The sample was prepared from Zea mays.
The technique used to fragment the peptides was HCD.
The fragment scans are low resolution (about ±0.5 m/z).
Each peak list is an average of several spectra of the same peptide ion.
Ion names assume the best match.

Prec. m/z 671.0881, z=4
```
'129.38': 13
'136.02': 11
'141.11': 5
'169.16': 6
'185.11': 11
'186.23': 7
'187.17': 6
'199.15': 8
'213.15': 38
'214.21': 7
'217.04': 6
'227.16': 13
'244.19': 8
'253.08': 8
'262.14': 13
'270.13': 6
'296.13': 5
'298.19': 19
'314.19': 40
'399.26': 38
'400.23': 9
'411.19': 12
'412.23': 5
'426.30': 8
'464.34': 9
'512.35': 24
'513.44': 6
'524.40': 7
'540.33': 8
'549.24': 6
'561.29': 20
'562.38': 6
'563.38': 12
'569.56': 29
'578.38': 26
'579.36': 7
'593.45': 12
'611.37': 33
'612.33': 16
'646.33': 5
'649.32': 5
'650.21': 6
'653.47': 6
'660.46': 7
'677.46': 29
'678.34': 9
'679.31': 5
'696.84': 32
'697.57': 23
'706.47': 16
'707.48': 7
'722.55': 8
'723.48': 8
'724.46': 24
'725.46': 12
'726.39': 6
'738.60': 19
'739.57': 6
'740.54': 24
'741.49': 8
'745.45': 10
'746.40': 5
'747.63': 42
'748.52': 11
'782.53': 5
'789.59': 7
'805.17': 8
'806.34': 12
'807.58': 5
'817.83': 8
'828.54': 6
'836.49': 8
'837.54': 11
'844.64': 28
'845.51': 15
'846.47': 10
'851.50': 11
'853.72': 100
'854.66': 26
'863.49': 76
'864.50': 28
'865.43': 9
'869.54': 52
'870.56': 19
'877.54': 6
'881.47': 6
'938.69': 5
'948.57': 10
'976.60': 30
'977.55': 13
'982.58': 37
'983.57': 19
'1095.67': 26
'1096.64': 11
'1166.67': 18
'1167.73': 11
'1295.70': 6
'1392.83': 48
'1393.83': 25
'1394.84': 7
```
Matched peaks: {"y15^2": 853.72, "b8": 863.49, "y7": 869.54, "y12": 1392.83, "y13^2": 747.63, "y3": 399.26, "y8": 982.58, "y5": 611.37, "y12^2": 696.84, "b9": 976.60, "y15^3": 569.56, "b6": 677.46, "b8 13C": 864.50, "y15-H2O^2": 844.64, "b5": 578.38, "y9": 1095.67, "y12 13C": 1393.83, "y4": 512.35, "y6": 740.54, "b5-NH3": 561.29, "y7 13C": 870.56, "y8 13C": 983.57, "y13-H2O^2": 738.60, "y10": 1166.67, "y5 13C": 612.33, "y2": 262.14, "b2-NH3": 227.16, "b9 13C": 977.55, "y5-H2O": 593.45, "b7": 806.34, "y9 13C": 1096.64, "Y immonium": 136.02, "y7-H2O": 851.50, "y10 13C": 1167.73, "a9": 948.57, "b6 13C": 678.34, "y3 13C": 400.23, "b4": 464.34, "y6-H2O": 722.55, "y14^2": 805.17, "y6 13C": 741.49, "b6-NH3": 660.46, "b5 13C": 579.36, "y4 13C": 513.44, "b5-NH3 13C": 562.38, "y11": 1295.70, "y17^2": 938.69}
Likeliest peptide: KDGYNVEGLPDTPEALIEEVIHDK (confidence 0.99)
Modifications: none
Theoretical neutral mass: 2680.3232 Da
Explained intensity: 66%
Stretches of unproven order: K1-Y4, D23-K24